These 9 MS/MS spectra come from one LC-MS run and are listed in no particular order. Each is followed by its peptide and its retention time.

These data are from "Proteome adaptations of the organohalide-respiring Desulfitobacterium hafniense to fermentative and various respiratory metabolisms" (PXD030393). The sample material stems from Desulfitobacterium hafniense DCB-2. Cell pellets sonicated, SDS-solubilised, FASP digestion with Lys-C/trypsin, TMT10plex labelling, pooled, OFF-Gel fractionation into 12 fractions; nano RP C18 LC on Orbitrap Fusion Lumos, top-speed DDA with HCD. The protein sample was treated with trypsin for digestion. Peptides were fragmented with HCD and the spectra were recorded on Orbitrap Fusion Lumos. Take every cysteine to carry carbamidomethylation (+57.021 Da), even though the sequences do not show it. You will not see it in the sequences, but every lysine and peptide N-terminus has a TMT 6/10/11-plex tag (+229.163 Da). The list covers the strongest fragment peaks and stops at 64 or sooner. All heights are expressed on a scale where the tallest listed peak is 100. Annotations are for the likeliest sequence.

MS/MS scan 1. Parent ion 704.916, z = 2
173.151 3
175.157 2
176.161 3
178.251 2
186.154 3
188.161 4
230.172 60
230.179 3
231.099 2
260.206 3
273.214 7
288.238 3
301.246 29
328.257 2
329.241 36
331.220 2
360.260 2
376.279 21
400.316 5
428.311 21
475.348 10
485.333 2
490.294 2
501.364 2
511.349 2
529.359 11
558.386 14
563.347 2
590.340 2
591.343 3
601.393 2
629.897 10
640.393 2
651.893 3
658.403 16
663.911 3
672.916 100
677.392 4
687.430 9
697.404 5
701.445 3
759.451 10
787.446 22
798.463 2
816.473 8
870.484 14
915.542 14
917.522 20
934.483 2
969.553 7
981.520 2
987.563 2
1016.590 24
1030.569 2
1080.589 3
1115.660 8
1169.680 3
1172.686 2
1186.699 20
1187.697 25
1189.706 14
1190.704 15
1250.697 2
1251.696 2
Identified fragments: whole tag at 230.17; a1 at 301.25; b1 at 329.24; y1 at 376.28; a2 at 400.32; b2 at 428.31; y2 at 475.35; a3 at 501.36; b3-H2O at 511.35; b3 at 529.36; y3-CH4SO at 558.39; b4-H2O at 640.39; b4 at 658.40; p-CH4SO++ at 672.92; y4-CH4SO at 687.43; a5 at 759.45; b5 at 787.45; y5-CH4SO at 816.47; b6-CH4SO at 870.48; y6-CH4SO at 917.52; b6 at 934.48; b7-CH4SO at 969.55; y6 at 981.52; y7-CH4SO at 1016.59; y7 at 1080.59
Peptide: VVTEEM(+15.99)VK
ID confidence: near certain
Retention time: 68.5 min

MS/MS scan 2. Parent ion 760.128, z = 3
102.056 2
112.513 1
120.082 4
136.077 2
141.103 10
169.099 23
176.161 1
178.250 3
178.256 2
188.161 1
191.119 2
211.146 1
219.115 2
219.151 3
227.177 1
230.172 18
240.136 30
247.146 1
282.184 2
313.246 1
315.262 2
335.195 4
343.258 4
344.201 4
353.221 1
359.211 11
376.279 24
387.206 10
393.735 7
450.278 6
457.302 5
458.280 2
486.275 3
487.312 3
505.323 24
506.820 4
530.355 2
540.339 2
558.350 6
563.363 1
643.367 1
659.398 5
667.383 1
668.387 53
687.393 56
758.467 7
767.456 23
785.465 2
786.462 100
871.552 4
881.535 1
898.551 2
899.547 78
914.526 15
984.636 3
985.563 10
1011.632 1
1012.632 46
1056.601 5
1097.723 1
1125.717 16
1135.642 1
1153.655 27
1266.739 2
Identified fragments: immonium E at 102.06; immonium F at 120.08; immonium Y at 136.08; internal PA-CO at 141.10; internal PA at 169.10; internal AF-CO at 191.12; internal LP at 211.15; internal AF at 219.12; internal FV-CO at 219.15; internal IL at 227.18; whole tag at 230.17; internal PAA at 240.14; internal FV at 247.15; internal LPA at 282.18; a1 at 315.26; b1 at 343.26; internal LPAA at 353.22; y1 at 376.28; internal PAAF at 387.21; b2 at 457.30; internal PAAFV at 486.28; y2-H2O at 487.31; y2 at 505.32; a3 at 530.36; b3-H2O at 540.34; b3 at 558.35; a4 at 659.40; y3 at 668.39; b4 at 687.39; a5 at 758.47; y4 at 767.46; b5 at 786.46; a6 at 871.55; b6-H2O at 881.54; b6 at 899.55; y5 at 914.53; a7 at 984.64; y6 at 985.56; b7 at 1012.63; y7 at 1056.60; a8 at 1097.72; b8 at 1125.72; y8-H2O at 1135.64; y8 at 1153.66; y9 at 1266.74
Peptide: INTEVILLPAAFVYEK
ID confidence: near certain
Retention time: 125.4 min

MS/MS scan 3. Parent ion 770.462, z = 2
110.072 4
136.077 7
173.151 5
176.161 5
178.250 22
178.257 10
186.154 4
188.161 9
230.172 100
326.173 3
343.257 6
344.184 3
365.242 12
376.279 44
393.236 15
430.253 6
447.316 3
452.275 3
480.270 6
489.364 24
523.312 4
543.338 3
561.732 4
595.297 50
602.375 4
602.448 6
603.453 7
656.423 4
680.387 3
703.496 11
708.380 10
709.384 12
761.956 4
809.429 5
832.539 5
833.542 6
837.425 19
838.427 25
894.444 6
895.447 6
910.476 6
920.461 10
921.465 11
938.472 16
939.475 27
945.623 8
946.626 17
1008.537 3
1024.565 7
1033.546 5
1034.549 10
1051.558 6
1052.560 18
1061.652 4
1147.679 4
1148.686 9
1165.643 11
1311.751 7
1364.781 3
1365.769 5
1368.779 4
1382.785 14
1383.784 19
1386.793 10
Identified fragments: immonium Y at 136.08; whole tag at 230.17; internal LET-H2O at 326.17; internal LET at 344.18; a1 at 365.24; y1 at 376.28; b1 at 393.24; a2 at 452.28; b2 at 480.27; y2 at 489.36; b3 at 595.30; y3 at 602.45; a4 at 680.39; y4 at 703.50; b4 at 708.38; a5 at 809.43; y5 at 832.54; y5 isotope at 833.54; b5 at 837.43; a6 at 910.48; b6-H2O at 920.46; b6-H2O isotope at 921.47; b6 at 938.47; y6 at 945.62; b7-H2O at 1033.55; b7 at 1051.56; y8 at 1147.68
Peptide: YSDLETIIK
ID confidence: near certain
Retention time: 97.2 min

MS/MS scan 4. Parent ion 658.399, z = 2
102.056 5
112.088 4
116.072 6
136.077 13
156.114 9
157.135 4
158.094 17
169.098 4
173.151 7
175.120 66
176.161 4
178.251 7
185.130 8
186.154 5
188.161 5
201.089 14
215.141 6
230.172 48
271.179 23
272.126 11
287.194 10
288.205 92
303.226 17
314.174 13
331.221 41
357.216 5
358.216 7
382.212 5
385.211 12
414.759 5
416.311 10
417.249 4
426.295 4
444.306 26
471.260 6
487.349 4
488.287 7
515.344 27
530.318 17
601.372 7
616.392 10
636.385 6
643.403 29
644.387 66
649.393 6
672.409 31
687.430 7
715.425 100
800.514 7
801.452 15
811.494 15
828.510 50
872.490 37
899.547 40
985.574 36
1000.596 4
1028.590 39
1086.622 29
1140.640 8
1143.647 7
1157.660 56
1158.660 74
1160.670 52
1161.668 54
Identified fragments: immonium E at 102.06; immonium R-NH3 at 112.09; internal IA-CO at 157.14; y1-NH3 at 158.09; y1 at 175.12; internal IA at 185.13; internal AE at 201.09; whole tag at 230.17; y2-NH3 at 271.18; internal AEA at 272.13; y2 at 288.21; a1 at 303.23; internal IAE at 314.17; b1 at 331.22; internal IAEA at 385.21; a2 at 416.31; y3 at 417.25; b2-H2O at 426.30; b2 at 444.31; y4-NH3 at 471.26; a3 at 487.35; y4 at 488.29; b3 at 515.34; y5 at 601.37; a4 at 616.39; b4 at 644.39; p-H2O++ at 649.39; y6 at 672.41; a5 at 687.43; b5 at 715.43; a6 at 800.51; y7 at 801.45; b6 at 828.51; y8 at 872.49; b7 at 899.55; y9 at 985.57; a8 at 1000.60; b8 at 1028.59
Peptide: TIAEALAELR
ID confidence: near certain
Retention time: 105.3 min

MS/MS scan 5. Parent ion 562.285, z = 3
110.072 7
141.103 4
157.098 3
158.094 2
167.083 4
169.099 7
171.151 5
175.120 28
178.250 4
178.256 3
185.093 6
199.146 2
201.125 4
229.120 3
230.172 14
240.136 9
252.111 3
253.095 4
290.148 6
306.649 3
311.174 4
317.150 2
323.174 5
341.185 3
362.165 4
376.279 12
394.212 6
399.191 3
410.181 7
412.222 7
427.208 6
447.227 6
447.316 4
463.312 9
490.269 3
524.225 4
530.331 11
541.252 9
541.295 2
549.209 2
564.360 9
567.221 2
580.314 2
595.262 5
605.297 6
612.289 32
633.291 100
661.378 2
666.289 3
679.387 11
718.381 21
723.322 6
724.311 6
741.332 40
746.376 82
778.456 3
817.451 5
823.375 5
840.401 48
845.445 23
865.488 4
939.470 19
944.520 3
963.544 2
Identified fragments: immonium H at 110.07; y1-NH3 at 158.09; internal VV-CO at 171.15; y1 at 175.12; internal VV at 199.15; internal VE-CO at 201.13; internal VE at 229.12; whole tag at 230.17; internal NH at 252.11; internal HD at 253.10; y2 at 290.15; y5++ at 306.65; y6-H2O++ at 362.17; y3-NH3 at 410.18; y3 at 427.21; b2 at 447.23; y4-NH3 at 524.23; y4 at 541.25; y5-NH3 at 595.26; a4 at 605.30; y5 at 612.29; b4 at 633.29; a5 at 718.38; y6-H2O at 723.32; y6-NH3 at 724.31; y6 at 741.33; b5 at 746.38; a6 at 817.45; y7-NH3 at 823.38; y7 at 840.40; b6 at 845.45; y8 at 939.47; b7 at 944.52
Peptide: GCDALVVEANHDR
ID confidence: near certain
Retention time: 62.2 min

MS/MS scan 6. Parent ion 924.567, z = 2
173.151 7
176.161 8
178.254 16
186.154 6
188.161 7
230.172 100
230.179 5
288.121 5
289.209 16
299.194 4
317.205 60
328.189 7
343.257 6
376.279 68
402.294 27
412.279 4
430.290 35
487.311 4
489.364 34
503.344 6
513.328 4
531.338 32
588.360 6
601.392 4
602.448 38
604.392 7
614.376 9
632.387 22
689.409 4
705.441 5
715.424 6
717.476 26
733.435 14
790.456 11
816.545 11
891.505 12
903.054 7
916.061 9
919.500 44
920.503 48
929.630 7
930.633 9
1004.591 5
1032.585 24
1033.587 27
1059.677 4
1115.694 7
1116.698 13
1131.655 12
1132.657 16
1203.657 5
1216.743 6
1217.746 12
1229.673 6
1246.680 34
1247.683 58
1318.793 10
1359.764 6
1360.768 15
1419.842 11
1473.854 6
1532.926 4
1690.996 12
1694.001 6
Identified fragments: whole tag at 230.17; internal TGE at 288.12; a1 at 289.21; b1 at 317.21; internal LVD at 328.19; y1 at 376.28; a2 at 402.29; b2-H2O at 412.28; b2 at 430.29; y2 at 489.36; a3 at 503.34; b3-H2O at 513.33; b3 at 531.34; y3 at 602.45; a4 at 604.39; b4-H2O at 614.38; b4 at 632.39; a5 at 705.44; b5-H2O at 715.42; y4 at 717.48; b5 at 733.44; b6 at 790.46; y5 at 816.55; a7 at 891.51; p-NH3++ at 916.06; b7 at 919.50; b7 isotope at 920.50; y6 at 929.63; y6 isotope at 930.63; a8 at 1004.59; b8 at 1032.59; b8 isotope at 1033.59; y8 at 1115.69; b9 at 1131.66; y9 at 1216.74; b10 at 1246.68; b11 at 1359.76
Peptide: SITTTGELVDIIK
ID confidence: near certain
Retention time: 106.7 min

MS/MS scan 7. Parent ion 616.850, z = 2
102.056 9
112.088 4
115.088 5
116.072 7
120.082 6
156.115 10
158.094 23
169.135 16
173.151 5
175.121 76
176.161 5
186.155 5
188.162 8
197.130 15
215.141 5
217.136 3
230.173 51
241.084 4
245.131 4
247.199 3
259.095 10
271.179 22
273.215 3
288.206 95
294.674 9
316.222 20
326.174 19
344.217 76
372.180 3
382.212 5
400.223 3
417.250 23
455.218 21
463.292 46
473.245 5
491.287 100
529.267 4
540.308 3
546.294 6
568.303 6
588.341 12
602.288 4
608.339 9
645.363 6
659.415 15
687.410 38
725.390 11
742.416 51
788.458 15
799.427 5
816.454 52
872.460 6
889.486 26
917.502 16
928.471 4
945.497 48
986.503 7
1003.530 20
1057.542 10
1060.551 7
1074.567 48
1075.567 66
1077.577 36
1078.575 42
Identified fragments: immonium E at 102.06; immonium R-NH3 at 112.09; immonium F at 120.08; y1-NH3 at 158.09; internal PV-CO at 169.14; y1 at 175.12; internal PV at 197.13; internal FP-CO at 217.14; whole tag at 230.17; internal EE-H2O at 241.08; internal FP at 245.13; internal EE at 259.10; y2-NH3 at 271.18; y2 at 288.21; a1 at 316.22; internal PVE at 326.17; b1 at 344.22; internal EEL at 372.18; y3-NH3 at 400.22; y3 at 417.25; internal PVEE at 455.22; a2 at 463.29; internal FPVE at 473.25; b2 at 491.29; y4-NH3 at 529.27; y4 at 546.29; internal PVEEL at 568.30; b3 at 588.34; p-NH3++ at 608.34; y5 at 645.36; a4 at 659.42; b4 at 687.41; y6-NH3 at 725.39; y6 at 742.42; a5 at 788.46; b5-NH3 at 799.43; b5 at 816.45; y7-NH3 at 872.46; y7 at 889.49; a6 at 917.50; b6-NH3 at 928.47; b6 at 945.50
Peptide: NFPVEELR
ID confidence: near certain
Retention time: 82.1 min

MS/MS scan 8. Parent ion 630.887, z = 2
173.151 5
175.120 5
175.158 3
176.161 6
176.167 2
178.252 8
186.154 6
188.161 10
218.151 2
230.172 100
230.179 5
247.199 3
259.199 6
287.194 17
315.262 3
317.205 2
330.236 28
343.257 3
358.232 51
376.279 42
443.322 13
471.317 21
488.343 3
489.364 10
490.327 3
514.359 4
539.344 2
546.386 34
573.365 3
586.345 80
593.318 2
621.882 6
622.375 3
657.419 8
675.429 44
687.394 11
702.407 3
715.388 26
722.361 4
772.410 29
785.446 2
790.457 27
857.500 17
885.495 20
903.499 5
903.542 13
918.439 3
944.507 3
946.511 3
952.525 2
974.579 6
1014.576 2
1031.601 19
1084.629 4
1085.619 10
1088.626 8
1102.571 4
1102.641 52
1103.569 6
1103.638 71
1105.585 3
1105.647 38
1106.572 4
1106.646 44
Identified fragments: whole tag at 230.17; a1 at 259.20; b1 at 287.19; a2 at 330.24; b2 at 358.23; y1 at 376.28; a3 at 443.32; b3 at 471.32; y2 at 489.36; y3 at 546.39; b4 at 586.35; p-H2O++ at 621.88; p-NH3++ at 622.38; y4-H2O at 657.42; y4 at 675.43; a5 at 687.39; b5 at 715.39; b6 at 772.41; y5 at 790.46; a7 at 857.50; b7 at 885.50; y6 at 903.54; y7 at 974.58
Peptide: GAIDEGLK
ID confidence: near certain
Retention time: 72.3 min

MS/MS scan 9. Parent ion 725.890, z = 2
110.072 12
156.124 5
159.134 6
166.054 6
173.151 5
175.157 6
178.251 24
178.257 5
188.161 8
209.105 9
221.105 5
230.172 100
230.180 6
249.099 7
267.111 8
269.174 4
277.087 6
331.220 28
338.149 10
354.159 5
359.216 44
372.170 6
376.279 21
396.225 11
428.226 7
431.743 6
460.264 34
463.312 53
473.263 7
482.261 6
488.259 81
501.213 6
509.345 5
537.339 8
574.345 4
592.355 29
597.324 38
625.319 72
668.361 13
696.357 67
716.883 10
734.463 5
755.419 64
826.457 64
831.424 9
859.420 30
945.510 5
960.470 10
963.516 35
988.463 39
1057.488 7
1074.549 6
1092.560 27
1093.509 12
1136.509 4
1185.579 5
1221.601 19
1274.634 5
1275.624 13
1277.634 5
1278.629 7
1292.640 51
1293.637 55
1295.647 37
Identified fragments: immonium H at 110.07; internal HA at 209.11; whole tag at 230.17; internal EH-H2O at 249.10; internal EH at 267.11; a1 at 331.22; internal EHA at 338.15; b1 at 359.22; internal HAY at 372.17; y1 at 376.28; a2 at 460.26; y2 at 463.31; y6++ at 482.26; b2 at 488.26; internal EHAY at 501.21; y3-H2O at 574.35; y3 at 592.36; a3 at 597.32; b3 at 625.32; a4 at 668.36; b4 at 696.36; p-H2O++ at 716.88; y4 at 755.42; y5 at 826.46; a5 at 831.42; b5 at 859.42; y6-H2O at 945.51; a6 at 960.47; y6 at 963.52; b6 at 988.46; b7-H2O at 1057.49; y7-H2O at 1074.55; y7 at 1092.56
Peptide: EEHAYESK
ID confidence: near certain
Retention time: 48.3 min